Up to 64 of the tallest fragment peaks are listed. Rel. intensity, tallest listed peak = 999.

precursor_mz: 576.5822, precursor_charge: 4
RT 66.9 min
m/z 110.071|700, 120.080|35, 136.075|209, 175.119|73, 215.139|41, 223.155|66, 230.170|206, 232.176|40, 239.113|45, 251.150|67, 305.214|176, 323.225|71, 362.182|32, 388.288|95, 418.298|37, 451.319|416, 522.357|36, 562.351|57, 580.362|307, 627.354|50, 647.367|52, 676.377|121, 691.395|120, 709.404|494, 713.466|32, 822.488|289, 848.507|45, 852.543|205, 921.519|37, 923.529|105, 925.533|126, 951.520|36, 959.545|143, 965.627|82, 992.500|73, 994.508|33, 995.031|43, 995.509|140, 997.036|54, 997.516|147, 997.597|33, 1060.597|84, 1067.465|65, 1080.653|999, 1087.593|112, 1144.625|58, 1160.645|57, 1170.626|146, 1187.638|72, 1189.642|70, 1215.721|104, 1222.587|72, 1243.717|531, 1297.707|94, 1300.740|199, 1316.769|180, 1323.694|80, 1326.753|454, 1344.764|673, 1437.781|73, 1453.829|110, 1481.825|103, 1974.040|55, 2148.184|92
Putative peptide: (tmtpro)-K(tmtpro)DLDYTHLEEK(tmtpro)
Probability: 0.99
Modifications: a TMTpro tag on the N-terminus, a TMTpro tag on K1 and a TMTpro tag on K11 | Elemental formula: C85[13C]21H170N18[15N]6O31 | Theoretical neutral mass: 2302.2990 Da | Intensity explained: 69% | Bond coverage: 9 of 10 | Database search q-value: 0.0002 | Stretches of unproven order: K1-D2
Peak assignments:
m/z 451.32: y(1)
m/z 580.36: y(2)
m/z 709.40: y(3)
m/z 822.49: y(4)
m/z 959.55: y(5)
m/z 1060.60: y(6)
m/z 852.54: b(2)
m/z 965.63: b(3)
m/z 1080.65: b(4)
m/z 1243.72: b(5)
m/z 1344.76: b(6)
m/z 1481.83: b(7)
m/z 562.35: y(2)-H2O
m/z 691.40: y(3)-H2O
m/z 1326.75: b(6)-H2O
m/z 1215.72: a(5)
m/z 1316.77: a(6)
m/z 1453.83: a(7)
m/z 223.16: int HL-CO
m/z 239.11: int TH
m/z 251.15: int HL
m/z 110.07: imm H
m/z 136.08: imm Y
m/z 305.21: intact tag

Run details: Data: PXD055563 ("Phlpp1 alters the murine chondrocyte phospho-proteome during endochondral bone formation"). Organism: Mus musculus. Sample details: material: chondrocytes; extract: total protein (unenriched); fraction: 03. The peptides result from digestion with trypsin. The experiment used Orbitrap Fusion Lumos as its mass spectrometer.